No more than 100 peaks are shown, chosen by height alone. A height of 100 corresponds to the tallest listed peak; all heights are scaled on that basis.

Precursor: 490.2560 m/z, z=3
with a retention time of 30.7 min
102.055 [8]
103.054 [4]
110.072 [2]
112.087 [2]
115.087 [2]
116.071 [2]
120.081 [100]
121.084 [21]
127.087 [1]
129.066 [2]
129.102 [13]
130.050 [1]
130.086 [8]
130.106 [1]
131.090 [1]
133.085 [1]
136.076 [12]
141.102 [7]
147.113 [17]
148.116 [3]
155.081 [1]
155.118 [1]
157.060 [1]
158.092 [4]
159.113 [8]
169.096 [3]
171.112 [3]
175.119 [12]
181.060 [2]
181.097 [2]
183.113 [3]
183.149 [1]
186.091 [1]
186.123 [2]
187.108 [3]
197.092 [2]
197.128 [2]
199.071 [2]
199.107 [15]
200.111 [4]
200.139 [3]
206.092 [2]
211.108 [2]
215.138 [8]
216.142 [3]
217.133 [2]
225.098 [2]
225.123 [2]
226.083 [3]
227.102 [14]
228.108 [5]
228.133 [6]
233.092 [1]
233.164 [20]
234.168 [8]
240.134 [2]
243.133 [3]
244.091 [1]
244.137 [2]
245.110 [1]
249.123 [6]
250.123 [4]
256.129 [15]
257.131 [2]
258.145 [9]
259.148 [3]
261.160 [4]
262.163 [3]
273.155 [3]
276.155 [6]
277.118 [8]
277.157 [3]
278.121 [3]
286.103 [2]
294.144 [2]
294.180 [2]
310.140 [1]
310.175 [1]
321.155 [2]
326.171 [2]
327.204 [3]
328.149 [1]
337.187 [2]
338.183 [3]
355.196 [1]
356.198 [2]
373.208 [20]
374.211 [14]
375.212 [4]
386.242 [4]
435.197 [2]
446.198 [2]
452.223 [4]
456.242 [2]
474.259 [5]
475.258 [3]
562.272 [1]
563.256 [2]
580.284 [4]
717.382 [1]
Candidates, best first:
1. SK(+57.02)IFENLQNYR - 0.55
2. (+57.02)-SKIFENLQNYR - 0.15
3. another sequence or form - 0.30
Too few site-determining ions to place the modification firmly.
Neutral mass: 1467.746 Da
Assigned peaks (best match): 120.08: Imm-F | 121.08: Imm-F iso1 | 256.13: b2-17 | 136.08: Imm-Y | 175.12: y1 | 102.06: Imm-E | 386.24: b3 | 158.09: y1-17 | 452.22: y3 | 580.28: y4 | 338.18: y2 | 273.16: b2 | 563.26: y4-17 | 321.16: y2-17 | 112.09: Imm-R-17 | 257.13: b2-17 iso1 | 435.20: y3-17 | 562.27: y4-18

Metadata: Digestion: trypsin. Which fragmentation method? HCD.